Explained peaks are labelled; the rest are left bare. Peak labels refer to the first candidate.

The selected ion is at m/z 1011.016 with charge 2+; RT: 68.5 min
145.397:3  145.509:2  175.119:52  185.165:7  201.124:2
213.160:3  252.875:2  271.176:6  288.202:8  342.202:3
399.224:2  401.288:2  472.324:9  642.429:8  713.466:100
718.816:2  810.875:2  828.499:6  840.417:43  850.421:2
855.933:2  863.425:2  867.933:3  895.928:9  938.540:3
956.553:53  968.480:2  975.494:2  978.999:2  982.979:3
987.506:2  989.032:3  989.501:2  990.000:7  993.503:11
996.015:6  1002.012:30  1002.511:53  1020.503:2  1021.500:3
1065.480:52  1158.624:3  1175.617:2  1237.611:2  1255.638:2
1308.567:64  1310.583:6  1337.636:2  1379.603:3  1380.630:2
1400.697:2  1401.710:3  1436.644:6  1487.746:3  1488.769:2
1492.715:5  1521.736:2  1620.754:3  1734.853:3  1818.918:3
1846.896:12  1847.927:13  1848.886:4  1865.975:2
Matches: unassigned

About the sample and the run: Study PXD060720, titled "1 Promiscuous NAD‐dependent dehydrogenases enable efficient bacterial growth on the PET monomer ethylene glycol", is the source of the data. The biological source of the sample is Paracoccus denitrificans SD1. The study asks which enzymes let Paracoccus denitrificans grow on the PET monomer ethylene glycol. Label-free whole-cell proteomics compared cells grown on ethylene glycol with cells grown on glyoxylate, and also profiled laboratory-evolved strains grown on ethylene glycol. Protease: trypsin. The spectra come from Orbitrap Exploris 480, and fragmentation was by HCD.